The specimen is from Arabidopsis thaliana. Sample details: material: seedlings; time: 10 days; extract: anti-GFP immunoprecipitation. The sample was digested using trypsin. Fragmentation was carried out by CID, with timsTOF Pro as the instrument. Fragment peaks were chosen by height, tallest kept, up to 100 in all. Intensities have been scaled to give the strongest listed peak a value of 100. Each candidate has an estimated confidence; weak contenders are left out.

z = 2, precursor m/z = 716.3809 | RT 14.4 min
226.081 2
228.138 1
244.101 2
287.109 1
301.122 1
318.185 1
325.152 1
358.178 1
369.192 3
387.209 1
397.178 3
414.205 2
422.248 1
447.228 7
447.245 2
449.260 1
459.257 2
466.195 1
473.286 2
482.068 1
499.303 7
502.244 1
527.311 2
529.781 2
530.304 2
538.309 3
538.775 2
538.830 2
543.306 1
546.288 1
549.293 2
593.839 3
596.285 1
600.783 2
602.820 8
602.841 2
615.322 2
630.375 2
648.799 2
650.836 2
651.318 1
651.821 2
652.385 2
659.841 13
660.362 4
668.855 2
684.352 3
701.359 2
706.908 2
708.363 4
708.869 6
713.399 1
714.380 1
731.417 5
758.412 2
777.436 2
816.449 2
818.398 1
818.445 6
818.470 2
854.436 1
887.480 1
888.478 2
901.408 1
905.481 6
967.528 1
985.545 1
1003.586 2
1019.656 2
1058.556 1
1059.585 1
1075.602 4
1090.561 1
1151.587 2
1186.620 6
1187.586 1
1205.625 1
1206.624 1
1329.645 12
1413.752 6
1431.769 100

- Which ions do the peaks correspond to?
  y3+ +NGK = 318.185; y4+ +E = 447.228; y5+ +V = 546.288; y7+ +GK = 731.417; y8+ +S = 818.445; y9+ +S = 905.481; y11+ +GL = 1075.602; y12++ +E = 602.820; y13++ +N = 659.841; b2+ +IN = 228.138; b4+ +EG = 414.205; b7+ +LSS = 701.359; b10+ +GKV = 985.545; y7-H2O+ = 713.399; y7-NH3+ = 714.380; y9-H2O+ = 887.480; y11-NH3+ = 1058.556; y11-NH3++ = 529.781; y12-H2O+ = 1186.620; y12-NH3+ = 1187.586; y13-H2O++ = 650.836; y13-NH3++ = 651.318; b4-NH3+ = 397.178; b10-H2O+ = 967.528; b11-NH3++ = 549.293; parent+ = 1431.769; y13-NH3++ 13C = 651.821

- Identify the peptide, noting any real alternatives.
  INEGLSSGKVENGK, very strong

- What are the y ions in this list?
  y3, y4, y5, y7, y8, y9, y11, y12 and y13.

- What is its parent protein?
  Alkaline-phosphatase-like family protein (At4g29680, Q9SU83), residues 370 to 383; number of other genes with the same peptide: 2.

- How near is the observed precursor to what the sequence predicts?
  Theory gives m/z 716.3755; the error is then +7.5 ppm.

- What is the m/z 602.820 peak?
  At m/z 602.820 the ion is y12++, which denotes the last 12 residues (EGLSSGKVENGK), charge 2+.